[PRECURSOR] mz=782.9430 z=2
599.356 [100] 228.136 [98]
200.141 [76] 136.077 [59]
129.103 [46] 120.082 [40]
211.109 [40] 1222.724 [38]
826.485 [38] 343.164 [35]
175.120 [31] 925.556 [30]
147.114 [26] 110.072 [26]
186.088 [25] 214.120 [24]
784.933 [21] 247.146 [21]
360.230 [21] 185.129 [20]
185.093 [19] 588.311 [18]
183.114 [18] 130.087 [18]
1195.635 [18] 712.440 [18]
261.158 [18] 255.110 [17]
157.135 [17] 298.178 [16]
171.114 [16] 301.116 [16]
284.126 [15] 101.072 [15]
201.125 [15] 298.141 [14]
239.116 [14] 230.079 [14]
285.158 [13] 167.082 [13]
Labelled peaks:
147.114: y1 +K
599.356: y6
712.440: y7 +L
826.485: y8 +N
925.556: y9 +V
1222.724: y12 +PSL
228.136: b2 +NL
343.164: b3 +D
129.103: y1-H2O
130.087: y1-NH3
211.109: b2-NH3
200.141: a2
167.082: int(PS-H2O)
183.114: int(SL-H2O)
185.093: int(PS)
201.125: int(SL)
214.120: int(VN)
285.158: int(GNL)
298.178: int(PSL)
First choice: NLDPSLVNLPAGNLK (0.99)
PTMs: none | Elemental formula: C69H117N19O22 | Monoisotopic mass: 1563.8621 Da | Backbone bonds with an ion: 7 of 14 | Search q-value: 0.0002 | Protein's organism: Candida albicans

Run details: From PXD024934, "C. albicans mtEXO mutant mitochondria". This one is from Candida albicans. Sample details: material: isolated mitochondria; extract: FASP trypsin digest. Digestion enzyme: trypsin. The peptide ions were fragmented by HCD; the mass spectrometer was LTQ Orbitrap Elite.